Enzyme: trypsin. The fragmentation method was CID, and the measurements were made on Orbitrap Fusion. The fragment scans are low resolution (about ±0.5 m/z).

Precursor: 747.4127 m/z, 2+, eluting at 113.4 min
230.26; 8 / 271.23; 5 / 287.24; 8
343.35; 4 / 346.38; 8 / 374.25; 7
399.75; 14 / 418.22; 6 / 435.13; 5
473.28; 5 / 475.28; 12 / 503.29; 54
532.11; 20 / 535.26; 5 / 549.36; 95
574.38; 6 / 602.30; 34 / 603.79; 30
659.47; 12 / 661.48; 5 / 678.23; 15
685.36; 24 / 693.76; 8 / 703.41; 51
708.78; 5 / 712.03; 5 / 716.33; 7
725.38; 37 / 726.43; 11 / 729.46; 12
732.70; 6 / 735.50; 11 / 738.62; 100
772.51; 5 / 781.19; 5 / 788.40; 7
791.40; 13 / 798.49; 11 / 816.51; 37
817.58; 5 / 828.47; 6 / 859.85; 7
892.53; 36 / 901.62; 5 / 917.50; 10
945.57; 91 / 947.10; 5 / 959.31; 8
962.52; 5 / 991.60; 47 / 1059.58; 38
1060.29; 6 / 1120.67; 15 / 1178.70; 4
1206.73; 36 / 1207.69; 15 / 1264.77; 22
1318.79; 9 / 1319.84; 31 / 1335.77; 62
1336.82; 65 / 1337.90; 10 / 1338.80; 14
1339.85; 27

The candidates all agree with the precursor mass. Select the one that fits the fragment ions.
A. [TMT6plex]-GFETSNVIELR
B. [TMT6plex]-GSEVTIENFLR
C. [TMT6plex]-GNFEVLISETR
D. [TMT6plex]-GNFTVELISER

Option B.

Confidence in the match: 99%
Assignments: 271.23 = y2-NH3, 287.24 = b1, 346.38 = a2, 374.25 = b2, 418.22 = y3-NH3, 475.28 = a3, 503.29 = b3, 549.36 = y4, 574.38 = a4, 602.30 = b4, 661.48 = y5-NH3, 685.36 = b5-H2O, 703.41 = b5, 738.62 = precursor-H2O²⁺, 791.40 = y6, 798.49 = b6-H2O, 816.51 = b6, 817.58 = b6 isotope, 892.53 = y7, 917.50 = a7, 945.57 = b7, 991.60 = y8, 1059.58 = b8, 1120.67 = y9, 1178.70 = a9, 1206.73 = b9, 1207.69 = y10, 1319.84 = b10